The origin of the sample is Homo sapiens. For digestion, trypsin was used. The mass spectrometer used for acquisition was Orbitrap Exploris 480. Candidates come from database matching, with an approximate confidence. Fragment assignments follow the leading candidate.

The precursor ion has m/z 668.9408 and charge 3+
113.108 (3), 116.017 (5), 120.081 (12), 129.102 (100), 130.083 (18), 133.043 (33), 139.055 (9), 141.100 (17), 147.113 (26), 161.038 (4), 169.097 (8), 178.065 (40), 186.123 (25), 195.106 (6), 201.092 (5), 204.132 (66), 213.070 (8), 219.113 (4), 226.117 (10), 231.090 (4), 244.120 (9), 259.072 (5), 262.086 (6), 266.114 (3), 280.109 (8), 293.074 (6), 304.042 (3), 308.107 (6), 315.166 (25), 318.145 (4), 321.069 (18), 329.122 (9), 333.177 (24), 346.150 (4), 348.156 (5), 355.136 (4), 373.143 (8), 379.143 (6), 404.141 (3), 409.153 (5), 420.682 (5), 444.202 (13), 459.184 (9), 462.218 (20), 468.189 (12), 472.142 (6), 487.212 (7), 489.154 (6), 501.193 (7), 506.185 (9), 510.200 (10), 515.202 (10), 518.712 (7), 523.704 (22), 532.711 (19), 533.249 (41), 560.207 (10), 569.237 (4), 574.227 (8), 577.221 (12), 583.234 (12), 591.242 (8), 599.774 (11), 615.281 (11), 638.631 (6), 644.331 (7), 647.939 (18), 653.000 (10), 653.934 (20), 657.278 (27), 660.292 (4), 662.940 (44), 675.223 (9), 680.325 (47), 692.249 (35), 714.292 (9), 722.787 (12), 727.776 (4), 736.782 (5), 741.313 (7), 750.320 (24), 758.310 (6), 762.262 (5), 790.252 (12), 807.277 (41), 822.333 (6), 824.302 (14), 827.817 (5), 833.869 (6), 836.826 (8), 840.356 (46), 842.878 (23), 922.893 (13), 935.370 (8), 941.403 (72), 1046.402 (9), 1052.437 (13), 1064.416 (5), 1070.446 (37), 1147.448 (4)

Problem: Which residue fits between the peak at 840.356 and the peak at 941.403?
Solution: The difference is 101.047, which corresponds to threonine (T), residue mass 101.048.

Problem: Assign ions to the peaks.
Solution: y1+ 147.113, y2+ 204.132, y3+ 333.177, y4+ 462.218, y6+ 680.325, y7+ 840.356, y7++ 420.682, y8+ 941.403, y9+ 1070.446, y10++ 599.774, y13++ 750.320, y14++ 842.878, y15++ 922.893, b2+ 321.069, b3+ 506.185, b4+ 577.221, b5+ 692.249, b6+ 807.277, b6++ 404.141, b7+ 935.370, b7++ 468.189, b8+ 1064.416, b8++ 532.711, b9++ 583.234, b11++ 736.782, b13++ 836.826, y1-H2O+ 129.102, y2-H2O+ 186.123, y3-H2O+ 315.166, y9-H2O+ 1052.437, y13-H2O++ 741.313, y14-H2O++ 833.869, b3-NH3+ 489.154, b4-H2O++ 280.109, b5-NH3+ 675.223, b6-NH3+ 790.252, b7-H2O++ 459.184, b8-H2O+ 1046.402, b8-H2O++ 523.704, b9-H2O+ 1147.448, b9-H2O++ 574.227, b11-H2O++ 727.776, b13-H2O++ 827.817, a1+ 133.043, a2+ 293.074, p-H2O+++ 662.940, int(FA) 219.113, int(TC[Carbamidomethyl]) 262.086, int(C[Carbamidomethyl]F) 308.107, int(FAE) 348.156, int(C[Carbamidomethyl]FA) 379.143, int(TC[Carbamidomethyl]F) 409.153, int(K[Carbamidomethyl]ADD) 487.212, imm. F 120.081

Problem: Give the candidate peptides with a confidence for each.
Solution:
- C[Carbamidomethyl]C[Carbamidomethyl]K[Carbamidomethyl]ADDKETC[Carbamidomethyl]FAEEGK: 90%

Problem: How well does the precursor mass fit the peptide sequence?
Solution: A theoretical m/z of 668.9414 puts the error at -0.9 ppm.